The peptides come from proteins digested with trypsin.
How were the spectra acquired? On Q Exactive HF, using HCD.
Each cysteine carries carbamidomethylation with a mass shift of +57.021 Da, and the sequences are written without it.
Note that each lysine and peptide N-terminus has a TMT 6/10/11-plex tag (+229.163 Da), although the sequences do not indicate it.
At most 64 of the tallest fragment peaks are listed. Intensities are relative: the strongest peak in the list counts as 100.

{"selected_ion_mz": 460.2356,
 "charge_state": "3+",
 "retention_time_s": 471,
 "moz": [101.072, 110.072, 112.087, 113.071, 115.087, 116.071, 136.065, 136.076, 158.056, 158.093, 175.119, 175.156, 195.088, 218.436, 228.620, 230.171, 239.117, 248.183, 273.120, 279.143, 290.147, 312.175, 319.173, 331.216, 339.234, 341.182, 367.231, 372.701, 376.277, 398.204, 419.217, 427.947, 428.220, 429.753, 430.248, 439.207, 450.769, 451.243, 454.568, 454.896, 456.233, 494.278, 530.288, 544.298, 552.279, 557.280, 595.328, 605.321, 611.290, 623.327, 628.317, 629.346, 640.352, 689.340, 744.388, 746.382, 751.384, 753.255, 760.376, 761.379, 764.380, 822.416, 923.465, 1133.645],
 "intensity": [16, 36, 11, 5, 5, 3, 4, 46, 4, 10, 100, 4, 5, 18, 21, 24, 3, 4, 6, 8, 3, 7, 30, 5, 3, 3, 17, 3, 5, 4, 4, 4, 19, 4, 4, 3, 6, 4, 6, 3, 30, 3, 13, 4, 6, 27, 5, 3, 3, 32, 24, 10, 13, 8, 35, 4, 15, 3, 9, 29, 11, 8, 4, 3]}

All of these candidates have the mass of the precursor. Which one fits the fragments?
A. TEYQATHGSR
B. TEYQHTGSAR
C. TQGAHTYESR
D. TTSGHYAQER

Option A. Matched ions (b and y): 12 for A, 5 for B, 2 for C and 2 for D.

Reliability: secure, 99%
Explained peaks:
- y1 +R, 175.119
- y3 +GS, 319.173
- y4 +H, 456.233
- y4^2, 228.620
- y5 +T, 557.280
- y5^2, 279.143
- y6 +A, 628.317
- b1 +T, 331.216
- b3 +EY, 623.327
- b4 +Q, 751.384
- b5 +A, 822.416
- b6 +T, 923.465
- y1-NH3, 158.093
- y4-NH3, 439.207
- y6-NH3, 611.290
- a3, 595.328
- int(HG), 195.088
- imm Q, 101.072
- imm H, 110.072
- imm R-NH3, 112.087
- imm Y, 136.076
- cleaved tag, 230.171